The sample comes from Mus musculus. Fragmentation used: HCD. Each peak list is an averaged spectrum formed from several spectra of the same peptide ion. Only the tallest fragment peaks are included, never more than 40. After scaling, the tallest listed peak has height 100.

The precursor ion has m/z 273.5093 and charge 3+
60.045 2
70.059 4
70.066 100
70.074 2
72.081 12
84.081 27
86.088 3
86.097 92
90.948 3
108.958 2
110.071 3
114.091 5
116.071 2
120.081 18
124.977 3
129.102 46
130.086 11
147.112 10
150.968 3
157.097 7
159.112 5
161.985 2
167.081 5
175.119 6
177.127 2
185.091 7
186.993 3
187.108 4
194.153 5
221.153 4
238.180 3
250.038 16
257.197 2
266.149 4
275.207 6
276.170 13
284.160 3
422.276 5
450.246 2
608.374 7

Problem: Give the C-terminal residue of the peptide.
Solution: Lysine, written K.

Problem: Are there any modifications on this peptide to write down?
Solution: Nope.

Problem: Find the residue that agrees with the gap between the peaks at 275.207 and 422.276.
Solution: They sit 147.069 apart, and that matches phenylalanine (F) (residue mass 147.068).

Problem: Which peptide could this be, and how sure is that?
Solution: LPSVFKK
Posterior probability: 0.99

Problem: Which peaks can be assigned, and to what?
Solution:
147.112 y1
275.207 y2
422.276 y3
608.374 y5
129.102 y1-H2O
130.086 y1-NH3
257.197 y2-H2O
157.097 internal PS-CO
159.112 internal SV-CO
167.081 internal PS-H2O
185.091 internal PS
187.108 internal SV
266.149 internal PSV-H2O
276.170 internal FK
284.160 internal PSV
60.045 S immonium
70.066 P immonium
72.081 V immonium
84.081 K-NH3 immonium
86.097 L/I immonium
120.081 F immonium

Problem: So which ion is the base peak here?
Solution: The peak at m/z 70.066 is the ion P immonium, which here means the immonium ion of proline.

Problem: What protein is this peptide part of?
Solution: 3-ketoacyl-CoA thiolase, mitochondrial (Acaa2, Q8BWT1), residues 235 to 241.

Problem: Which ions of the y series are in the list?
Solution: y1, y2, y3 and y5.

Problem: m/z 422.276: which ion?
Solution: It is y3 at m/z 422.276: the last 3 residues (FKK), charge 1+.